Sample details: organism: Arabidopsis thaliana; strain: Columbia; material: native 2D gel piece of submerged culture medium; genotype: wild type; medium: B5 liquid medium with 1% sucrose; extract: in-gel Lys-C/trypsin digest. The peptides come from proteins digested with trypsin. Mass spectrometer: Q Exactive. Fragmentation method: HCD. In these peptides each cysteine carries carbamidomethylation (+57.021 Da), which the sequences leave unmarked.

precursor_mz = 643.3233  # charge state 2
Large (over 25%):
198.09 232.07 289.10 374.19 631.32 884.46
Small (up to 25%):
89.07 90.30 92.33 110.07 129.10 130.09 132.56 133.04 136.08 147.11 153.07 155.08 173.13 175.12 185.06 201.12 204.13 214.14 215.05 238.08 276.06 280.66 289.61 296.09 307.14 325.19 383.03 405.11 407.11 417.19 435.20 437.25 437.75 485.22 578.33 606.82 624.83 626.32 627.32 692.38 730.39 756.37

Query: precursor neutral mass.
1284.632 Da, which is the difference m/z − 1.00728 multiplied by 2.

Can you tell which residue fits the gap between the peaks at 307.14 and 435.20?
The two peaks differ by 128.06; this matches glutamine (Q), residue mass 128.06.

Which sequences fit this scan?
ACGIPGVPVQCK, probability 99%

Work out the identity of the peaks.
y1-H2O at 129.10 | y1-NH3 at 130.09 | immonium C(cam) at 133.04 | y1 at 147.11 | int(PG) at 155.08 | b2 at 232.07 | b3 at 289.10 | y2 at 307.14 | int(PVQ) at 325.19 | y3-H2O at 417.19 | y3 at 435.20 | int(PVQC) at 485.22 | int(PGVPVQ) at 578.33 | y5 at 631.32 | y6 at 730.39 | y8 at 884.46

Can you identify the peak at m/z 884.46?
For m/z 884.46, the assignment is y8: the last 8 residues (PGVPVQCK), charge 1+.

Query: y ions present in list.
y1, y2, y3, y5, y6 and y8.

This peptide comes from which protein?
Non-specific lipid transfer protein GPI-anchored 21 (LTPG21, Q1G2Y5, Arabidopsis thaliana), residues 99 to 110; it is shared, with other genes numbering 2.